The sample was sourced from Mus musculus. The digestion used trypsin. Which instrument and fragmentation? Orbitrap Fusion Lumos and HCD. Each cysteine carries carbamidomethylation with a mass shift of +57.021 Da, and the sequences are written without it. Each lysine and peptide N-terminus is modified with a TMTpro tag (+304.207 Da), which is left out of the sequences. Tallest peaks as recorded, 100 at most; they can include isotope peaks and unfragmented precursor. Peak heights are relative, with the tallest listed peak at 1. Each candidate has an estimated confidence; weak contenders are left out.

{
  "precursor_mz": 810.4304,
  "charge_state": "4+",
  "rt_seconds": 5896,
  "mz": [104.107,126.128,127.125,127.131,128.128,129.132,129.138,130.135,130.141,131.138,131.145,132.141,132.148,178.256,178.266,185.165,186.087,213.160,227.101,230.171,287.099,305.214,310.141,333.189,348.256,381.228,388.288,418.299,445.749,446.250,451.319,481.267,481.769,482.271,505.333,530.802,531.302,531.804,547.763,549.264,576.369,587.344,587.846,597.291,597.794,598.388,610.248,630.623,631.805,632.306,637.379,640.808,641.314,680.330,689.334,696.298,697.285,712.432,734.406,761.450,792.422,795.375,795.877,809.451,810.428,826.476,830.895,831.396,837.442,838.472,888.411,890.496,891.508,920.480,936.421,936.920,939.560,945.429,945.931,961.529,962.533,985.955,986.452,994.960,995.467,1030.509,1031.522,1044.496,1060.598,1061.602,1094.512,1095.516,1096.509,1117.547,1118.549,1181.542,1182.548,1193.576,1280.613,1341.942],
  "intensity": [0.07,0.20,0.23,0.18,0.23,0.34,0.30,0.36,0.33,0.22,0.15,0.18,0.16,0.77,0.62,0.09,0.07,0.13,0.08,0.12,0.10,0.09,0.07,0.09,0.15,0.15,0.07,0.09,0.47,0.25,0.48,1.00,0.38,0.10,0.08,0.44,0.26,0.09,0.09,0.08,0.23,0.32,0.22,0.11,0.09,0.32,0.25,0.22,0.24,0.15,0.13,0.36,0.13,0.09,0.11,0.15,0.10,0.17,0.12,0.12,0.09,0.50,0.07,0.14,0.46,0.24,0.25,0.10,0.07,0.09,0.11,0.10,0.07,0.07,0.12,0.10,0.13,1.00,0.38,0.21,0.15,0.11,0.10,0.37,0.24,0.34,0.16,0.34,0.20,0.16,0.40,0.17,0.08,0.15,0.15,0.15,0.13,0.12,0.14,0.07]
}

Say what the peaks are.
- b15++, 945.429
- b12++, 795.375
- y1+, 451.319
- precursor++++, 810.428
- b15++ iso1, 945.931
- b16++, 994.960
- reporter ion, 130.135
- b9++, 640.808
- b17++, 1044.496
- reporter ion, 129.132
- reporter ion, 130.141
- y2+, 598.388
- reporter ion, 129.138
- b13++, 830.895
- int PPDAND, 610.248
- b16++ iso1, 995.467
- b9-H2O++, 631.805
- y4+, 826.476
- reporter ion, 128.128
- reporter ion, 127.125
- reporter ion, 131.138
- reporter ion, 126.128
- reporter ion, 127.131
- reporter ion, 132.141
- y3+, 712.432
- reporter ion, 132.148
- reporter ion, 131.145
- b9-H2O++ iso1, 632.306
- b9+, 1280.613
- y5+, 939.560
- b9++ iso1, 641.314
- b15-H2O++, 936.421
- b8+, 1193.576
- b10++, 689.334
- b8++, 597.291
- b16-H2O++, 985.955
- b15-H2O++ iso1, 936.920
- b13++ iso1, 831.396
- b16-H2O++ iso1, 986.452
- tag ion, 305.214
- b10-H2O++, 680.330
- b8++ iso1, 597.794
- b1+, 418.299
- b12++ iso1, 795.877
- b5+, 920.480
- int PPD, 310.141

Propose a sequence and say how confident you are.
IYSHDGTDSPPDANDVVVILNNFK
P(correct): 99%

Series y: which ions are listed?
y1, y2, y3, y4 and y5.

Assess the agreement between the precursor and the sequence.
That is an error of +3.8 ppm, since the calculated m/z is 810.4274.

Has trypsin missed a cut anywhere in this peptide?
No.

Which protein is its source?
UDP-glucose:glycoprotein glucosyltransferase 1 (Uggt1, Q6P5E4), residues 1178 to 1201.